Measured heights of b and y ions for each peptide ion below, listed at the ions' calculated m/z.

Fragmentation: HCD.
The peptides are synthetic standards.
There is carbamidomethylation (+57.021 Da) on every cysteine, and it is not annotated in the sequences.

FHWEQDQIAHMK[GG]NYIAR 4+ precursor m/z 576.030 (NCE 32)
175.1190 57 y1
246.1561 42 y2
285.1346 100 b2
359.2401 50 y3
471.2139 55 b3
505.2660 15 y7^2
522.3035 39 y4
573.7955 78 y8^2
600.2565 39 b4
609.3140 82 y9^2
636.3464 42 y5
665.8561 68 y10^2
728.3151 22 b5
729.8854 17 y11^2
787.3988 29 y12^2
843.3420 22 b6
878.4843 35 y6
1009.5248 57 y7

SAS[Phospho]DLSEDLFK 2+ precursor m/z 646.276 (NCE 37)
147.1128 78 y1
159.0764 6 b2
294.1812 70 y2
407.2653 28 y3
522.2922 26 y4
651.3348 24 y5
738.3668 100 y6
851.4509 45 y7
966.4778 22 y8

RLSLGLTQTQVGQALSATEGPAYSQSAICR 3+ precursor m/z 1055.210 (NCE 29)
175.1190 16 y1
335.1496 20 y2
357.2245 6 b3
448.2337 15 y3
470.3085 8 b4
485.7876 5 b9^2
519.2708 7 y4
549.8170 8 b10^2
576.7770 22 y10^2
599.3511 11 b11^2
605.2877 7 y11^2
606.3028 24 y5
640.4141 24 b6
691.8912 13 b13^2
727.4097 54 b14^2
734.3614 14 y6
741.4617 13 b7
783.9517 6 b15^2
821.3934 52 y7
827.4678 10 b16^2
869.5203 25 b8
970.5680 12 b9
984.4567 30 y8
1098.6266 29 b10
1152.5466 57 y10
1197.6949 34 b11
1209.5681 100 y11
1254.7164 15 b12
1338.6107 30 y12
1382.7750 17 b13
1439.6583 22 y13
1453.8121 15 b14
1510.6954 11 y14
1566.8962 9 b15
1597.7275 24 y15
1710.8115 5 y16